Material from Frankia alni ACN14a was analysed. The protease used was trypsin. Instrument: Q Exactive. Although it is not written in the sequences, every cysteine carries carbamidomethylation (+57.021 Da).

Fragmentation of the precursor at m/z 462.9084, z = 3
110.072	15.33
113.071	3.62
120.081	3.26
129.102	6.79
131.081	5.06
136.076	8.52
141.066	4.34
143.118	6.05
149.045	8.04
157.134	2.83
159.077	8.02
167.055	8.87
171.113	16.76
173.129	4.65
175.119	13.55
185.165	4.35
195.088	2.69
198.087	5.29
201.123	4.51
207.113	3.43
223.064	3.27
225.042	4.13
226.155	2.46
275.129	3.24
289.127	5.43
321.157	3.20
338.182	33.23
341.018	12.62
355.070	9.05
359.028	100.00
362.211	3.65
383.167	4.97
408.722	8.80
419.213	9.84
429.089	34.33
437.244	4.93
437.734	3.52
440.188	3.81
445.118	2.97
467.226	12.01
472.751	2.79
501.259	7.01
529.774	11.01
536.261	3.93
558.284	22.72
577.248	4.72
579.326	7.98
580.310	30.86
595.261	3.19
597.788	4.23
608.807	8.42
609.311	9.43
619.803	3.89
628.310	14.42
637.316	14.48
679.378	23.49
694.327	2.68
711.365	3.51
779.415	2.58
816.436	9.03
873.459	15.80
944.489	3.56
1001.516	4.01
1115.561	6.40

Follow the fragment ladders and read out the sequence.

Given a precursor m/z of 462.9084 and a charge of 3+, the neutral mass equals 1385.703 Da.

Series: y; read from: C-terminus; start: water plus a proton (19.018):
y1 175.119: +156.101 = R
y2 338.182: +163.063 = Y
y3 467.226: +129.044 = E
y4 580.310: +113.084 = L/I
y5 679.378: +99.068 = V
y6 816.436: +137.058 = H
y7 873.459: +57.023 = G
y8 944.489: +71.030 = A
y9 1001.516: +57.027 = G
y 1115.561: +114.045 = a mass that would fit N, or G + G
Taking the last y ion from MH+ leaves 271.15 = unidentified residues

Together the steps give <271.15><114.045>GAGHVLEYR, with each open stretch written as its mass. I and L are not distinguished.

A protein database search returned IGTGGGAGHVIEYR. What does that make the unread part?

- IGT: calculated 271.153, observed 271.15
- GG: calculated 114.043, observed 114.045
Calculated mass 1385.705 Da; observed 1385.703 Da.

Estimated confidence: 99%
Peak labels: imm H (110.072) | GT-CO internal (131.081) | imm Y (136.076) | GT-H2O internal (141.066) | a2 (143.118) | GT internal (159.077) | b2 (171.113) | y1 (175.119) | GH internal (195.088) | y2-NH3 (321.157) | y2 (338.182) | y6(2+) (408.722) | y3 (467.226) | y8(2+) (472.751) | y9(2+) (501.259) | y10(2+) (529.774) | y11(2+) (558.284) | y4 (580.310) | y12(2+) (608.807) | y12(2+) M+1 (609.311) | y13-H2O(2+) (628.310) | y13(2+) (637.316) | y5 (679.378) | y6 (816.436) | y7 (873.459) | y8 (944.489) | y9 (1001.516) | y11 (1115.561)